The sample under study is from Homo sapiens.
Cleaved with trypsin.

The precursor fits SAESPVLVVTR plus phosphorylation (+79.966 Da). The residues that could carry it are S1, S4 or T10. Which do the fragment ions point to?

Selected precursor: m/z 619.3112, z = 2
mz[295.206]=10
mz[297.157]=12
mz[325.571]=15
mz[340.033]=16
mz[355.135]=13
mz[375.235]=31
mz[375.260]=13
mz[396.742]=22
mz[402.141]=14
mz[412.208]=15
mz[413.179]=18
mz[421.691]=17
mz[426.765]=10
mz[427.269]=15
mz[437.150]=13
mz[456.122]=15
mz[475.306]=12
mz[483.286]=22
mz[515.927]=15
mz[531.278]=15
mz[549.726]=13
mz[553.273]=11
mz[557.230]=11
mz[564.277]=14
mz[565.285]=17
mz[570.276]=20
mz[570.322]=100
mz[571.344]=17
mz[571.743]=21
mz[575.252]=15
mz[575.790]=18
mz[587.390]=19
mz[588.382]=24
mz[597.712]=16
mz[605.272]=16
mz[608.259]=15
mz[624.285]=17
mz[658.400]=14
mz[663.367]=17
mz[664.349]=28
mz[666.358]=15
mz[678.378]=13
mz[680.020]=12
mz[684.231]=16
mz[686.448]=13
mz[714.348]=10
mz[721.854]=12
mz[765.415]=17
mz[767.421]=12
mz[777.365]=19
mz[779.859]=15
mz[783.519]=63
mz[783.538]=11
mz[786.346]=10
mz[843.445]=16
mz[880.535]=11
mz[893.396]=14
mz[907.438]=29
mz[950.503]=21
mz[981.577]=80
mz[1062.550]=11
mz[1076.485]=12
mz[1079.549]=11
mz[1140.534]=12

ion(s): y10 2+ at 575.790, y8 at 950.503 and y9 at 1079.549 | fits: S4 | does not fit: S1. Checked against y3 at 375.235, y5 at 587.390 and y7 at 783.519: S4 fits, no fit for T10. The site turns out to be S4: SAES[Phospho]PVLVVTR.

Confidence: high, 99%
Peak annotations:
y3 375.235
y5 587.390
y6 686.448
y7 783.519
y8 950.503
y9 1079.549
y10 2+ 575.790
y8-H3PO4 2+ 426.765
y9-H3PO4 981.577
y9-H2O 2+ 531.278
b7-H3PO4 666.358
b8-H3PO4 765.415
p-H3PO4 2+ 570.322